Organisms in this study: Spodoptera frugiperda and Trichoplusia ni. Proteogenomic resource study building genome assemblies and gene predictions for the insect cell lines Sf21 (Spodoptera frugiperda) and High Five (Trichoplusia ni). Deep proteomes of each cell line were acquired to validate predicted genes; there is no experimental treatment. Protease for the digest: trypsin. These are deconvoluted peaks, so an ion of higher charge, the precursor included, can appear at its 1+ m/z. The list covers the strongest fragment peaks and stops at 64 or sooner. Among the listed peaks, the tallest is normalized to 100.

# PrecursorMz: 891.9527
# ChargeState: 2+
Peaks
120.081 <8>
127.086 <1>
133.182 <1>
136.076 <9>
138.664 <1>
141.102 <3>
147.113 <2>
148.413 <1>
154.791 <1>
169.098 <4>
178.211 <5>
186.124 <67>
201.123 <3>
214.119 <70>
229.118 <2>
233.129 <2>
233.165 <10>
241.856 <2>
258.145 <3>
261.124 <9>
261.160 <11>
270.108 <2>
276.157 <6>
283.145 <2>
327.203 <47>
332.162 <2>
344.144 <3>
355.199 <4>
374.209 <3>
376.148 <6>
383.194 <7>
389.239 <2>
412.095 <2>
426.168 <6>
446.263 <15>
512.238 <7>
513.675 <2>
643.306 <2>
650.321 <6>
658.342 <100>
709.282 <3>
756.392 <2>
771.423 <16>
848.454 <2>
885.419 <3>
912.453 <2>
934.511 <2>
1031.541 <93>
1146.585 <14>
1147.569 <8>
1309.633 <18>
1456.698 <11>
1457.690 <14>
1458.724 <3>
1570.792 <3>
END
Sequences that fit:
- NVIFYDPYLPDGIEK: secure, 99%
Molecular formula: C85H123N17O25 | Error: +1.8 ppm | Explained intensity: 86% | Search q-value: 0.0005 | Measured neutral mass: 1781.891 Da | Specificity: one end was not made by the enzyme
Peak identities: [(120.081, "immonium F"), (136.076, "immonium Y"), (147.113, "y1"), (186.124, "a2"), (214.119, "b2"), (233.129, "int PY-CO"), (233.165, "int IF-CO"), (258.145, "y2-H2O"), (261.124, "int PY"), (261.160, "int IF"), (270.108, "int PDG"), (276.157, "y2"), (327.203, "b3"), (374.209, "int PYL"), (376.148, "int YDP"), (383.194, "int LPDG"), (389.239, "y3"), (426.168, "int FYD"), (446.263, "y4"), (512.238, "int PDGIE"), (643.306, "int PYLPDG"), (658.342, "y6"), (771.423, "y7"), (1031.541, "y9"), (1309.633, "y11"), (1456.698, "y12"), (1457.690, "y12 isotope")]